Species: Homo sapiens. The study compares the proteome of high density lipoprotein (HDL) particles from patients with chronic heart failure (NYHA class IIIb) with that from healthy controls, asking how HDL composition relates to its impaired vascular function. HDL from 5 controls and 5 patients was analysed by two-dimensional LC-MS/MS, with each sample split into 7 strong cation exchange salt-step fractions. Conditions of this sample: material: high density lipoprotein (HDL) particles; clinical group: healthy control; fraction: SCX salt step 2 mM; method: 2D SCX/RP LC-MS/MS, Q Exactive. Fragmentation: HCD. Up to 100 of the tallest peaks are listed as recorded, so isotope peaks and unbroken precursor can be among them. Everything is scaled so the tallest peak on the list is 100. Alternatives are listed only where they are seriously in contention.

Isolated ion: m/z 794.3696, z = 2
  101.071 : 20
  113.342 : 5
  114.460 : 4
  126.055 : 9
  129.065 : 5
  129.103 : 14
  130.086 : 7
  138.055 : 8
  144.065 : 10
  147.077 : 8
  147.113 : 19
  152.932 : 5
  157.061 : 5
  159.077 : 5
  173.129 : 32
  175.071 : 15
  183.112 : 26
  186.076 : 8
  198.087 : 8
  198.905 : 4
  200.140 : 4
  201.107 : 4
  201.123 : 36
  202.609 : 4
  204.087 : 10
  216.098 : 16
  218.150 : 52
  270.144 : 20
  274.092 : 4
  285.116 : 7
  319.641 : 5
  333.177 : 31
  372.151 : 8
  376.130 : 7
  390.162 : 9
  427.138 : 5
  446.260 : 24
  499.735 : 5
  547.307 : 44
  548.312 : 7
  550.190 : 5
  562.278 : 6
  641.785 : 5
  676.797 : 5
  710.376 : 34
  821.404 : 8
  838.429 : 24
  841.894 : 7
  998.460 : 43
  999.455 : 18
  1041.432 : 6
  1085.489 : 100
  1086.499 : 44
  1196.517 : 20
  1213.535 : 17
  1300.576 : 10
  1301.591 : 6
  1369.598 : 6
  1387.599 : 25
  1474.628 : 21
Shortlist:
1) ISSSQSC(cam)QYTLDAK, confident
Molecular formula: C65H106N18O26S | Monoisotopic mass: 1586.7246 Da | Precursor error: +0.0 ppm | Explained intensity: 85% | Measured neutral mass: 1586.725 Da | Stretches of unproven order: none
Assignments: 147.11 y1, 218.15 y2, 333.18 y3, 446.26 y4, 547.31 y5, 710.38 y6, 838.43 y7, 998.46 y8, 499.74 y8 2+, 1085.49 y9, 1213.54 y10, 1300.58 y11, 1387.60 y12, 1474.63 y13, 201.12 b2, 1041.43 b9, 129.10 y1-H2O, 130.09 y1-NH3, 200.14 y2-H2O, 821.40 y7-NH3, 1196.52 y10-NH3, 641.79 y11-H2O 2+, 1369.60 y12-H2O, 183.11 b2-H2O, 270.14 b3-H2O, 173.13 a2, 147.08 int(SS-CO), 157.06 int(SS-H2O), 175.07 int(SS), 198.09 int(SQ-H2O), 216.10 int(SQ), 376.13 int(QSC(cam)), 390.16 int(SSSQ), 101.07 imm Q, 548.31 y5 iso1, 999.46 y8 iso1, 1086.50 y9 iso1